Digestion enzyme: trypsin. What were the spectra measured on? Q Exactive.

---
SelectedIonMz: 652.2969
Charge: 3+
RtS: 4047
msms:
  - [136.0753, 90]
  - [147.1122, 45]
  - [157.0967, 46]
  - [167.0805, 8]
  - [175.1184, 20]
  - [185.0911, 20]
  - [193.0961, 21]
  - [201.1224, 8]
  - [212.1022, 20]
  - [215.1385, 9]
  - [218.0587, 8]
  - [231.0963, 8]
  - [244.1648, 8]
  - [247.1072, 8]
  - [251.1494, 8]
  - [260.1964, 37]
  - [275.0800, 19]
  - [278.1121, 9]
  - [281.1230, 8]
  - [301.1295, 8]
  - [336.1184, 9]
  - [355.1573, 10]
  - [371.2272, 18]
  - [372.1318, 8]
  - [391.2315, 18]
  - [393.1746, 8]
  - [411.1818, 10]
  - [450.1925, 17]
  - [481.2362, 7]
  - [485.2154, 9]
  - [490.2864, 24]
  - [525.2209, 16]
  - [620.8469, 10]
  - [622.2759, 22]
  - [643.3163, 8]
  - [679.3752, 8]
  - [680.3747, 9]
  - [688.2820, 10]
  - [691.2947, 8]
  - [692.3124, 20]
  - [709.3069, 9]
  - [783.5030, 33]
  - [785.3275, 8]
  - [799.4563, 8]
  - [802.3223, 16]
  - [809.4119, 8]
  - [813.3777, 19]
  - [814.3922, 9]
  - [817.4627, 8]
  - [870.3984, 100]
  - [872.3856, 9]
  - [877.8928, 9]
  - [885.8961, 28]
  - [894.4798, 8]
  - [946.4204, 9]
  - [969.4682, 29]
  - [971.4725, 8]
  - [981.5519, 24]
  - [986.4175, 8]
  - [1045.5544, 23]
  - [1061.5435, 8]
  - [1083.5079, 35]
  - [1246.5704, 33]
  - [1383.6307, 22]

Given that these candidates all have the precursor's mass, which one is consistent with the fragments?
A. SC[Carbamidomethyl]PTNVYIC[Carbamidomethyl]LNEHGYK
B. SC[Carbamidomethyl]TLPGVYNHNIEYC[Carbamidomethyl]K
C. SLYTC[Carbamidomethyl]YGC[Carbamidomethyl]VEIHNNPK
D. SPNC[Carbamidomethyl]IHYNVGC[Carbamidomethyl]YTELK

D, SPNC[Carbamidomethyl]IHYNVGC[Carbamidomethyl]YTELK. Matched b and y fragment ions: 1 for A, 2 for B, 4 for C and 15 for D.

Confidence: high
Matched peaks:
ion	m/z
imm Y	136.0753
y1	147.1122
a2	157.0967
b2-H2O	167.0805
b2	185.0911
int. PN	212.1022
int. GC[Carbamidomethyl]	218.0587
int. TE	231.0963
int. IH	251.1494
y2	260.1964
int. NC[Carbamidomethyl]	275.0800
int. YN	278.1121
b3-H2O	281.1230
int. HY	301.1295
b6²⁺	355.1573
y3-H2O	371.2272
int. PNC[Carbamidomethyl]	372.1318
int. C[Carbamidomethyl]IH	411.1818
int. PNC[Carbamidomethyl]I	485.2154
y4	490.2864
int. NC[Carbamidomethyl]IH	525.2209
int. PNC[Carbamidomethyl]IH	622.2759
b6-H2O	691.2947
y11²⁺	692.3124
b6	709.3069
y6	813.3777
y7	870.3984
y14²⁺	885.8961
y8	969.4682
b8	986.4175
y9	1083.5079
y10	1246.5704
y11	1383.6307